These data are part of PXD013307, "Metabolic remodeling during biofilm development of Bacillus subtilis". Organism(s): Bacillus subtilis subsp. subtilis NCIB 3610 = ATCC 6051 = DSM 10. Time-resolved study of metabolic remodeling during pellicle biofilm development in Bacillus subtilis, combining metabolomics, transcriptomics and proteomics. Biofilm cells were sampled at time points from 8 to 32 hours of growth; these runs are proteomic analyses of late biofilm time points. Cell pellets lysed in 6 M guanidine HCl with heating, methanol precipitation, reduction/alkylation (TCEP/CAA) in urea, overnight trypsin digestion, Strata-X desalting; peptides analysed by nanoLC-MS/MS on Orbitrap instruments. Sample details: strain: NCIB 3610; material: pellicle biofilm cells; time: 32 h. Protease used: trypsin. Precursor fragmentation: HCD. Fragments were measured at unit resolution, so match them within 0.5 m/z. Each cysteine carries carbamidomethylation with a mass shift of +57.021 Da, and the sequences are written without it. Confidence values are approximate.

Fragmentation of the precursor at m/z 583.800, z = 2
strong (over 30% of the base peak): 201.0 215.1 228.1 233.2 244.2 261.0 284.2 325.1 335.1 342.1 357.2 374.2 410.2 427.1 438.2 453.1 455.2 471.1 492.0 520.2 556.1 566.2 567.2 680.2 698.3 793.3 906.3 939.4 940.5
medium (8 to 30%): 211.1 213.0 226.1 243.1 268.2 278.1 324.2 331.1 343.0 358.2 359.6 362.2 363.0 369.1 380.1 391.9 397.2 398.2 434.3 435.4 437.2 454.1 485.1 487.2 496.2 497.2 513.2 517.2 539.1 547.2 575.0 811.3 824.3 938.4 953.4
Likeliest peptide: MEILYWSPK
Match probability: 0.99
Next best: none close
Modified residues: none
Chemical formula: C56H83N11O14S
Monoisotopic mass: 1165.5842 Da
Cleavages seen: 6 of 8
Protein match: Putative acetyltransferase YjbC (yjbC, O31601)
Residues: 130-138
Protein's organism: Bacillus subtilis
Observed mass: 1165.585 Da
Assigned peaks: y2-H2O at 226.1, a2 at 233.2, b2-H2O at 243.1, y2 at 244.2, b2 at 261.0, y3 at 331.1, b3 at 374.2, y6²⁺ at 397.2, b4 at 487.2, y4 at 517.2, precursor-H2O²⁺ at 575.0, y5 at 680.2, y6 at 793.3, y7 at 906.3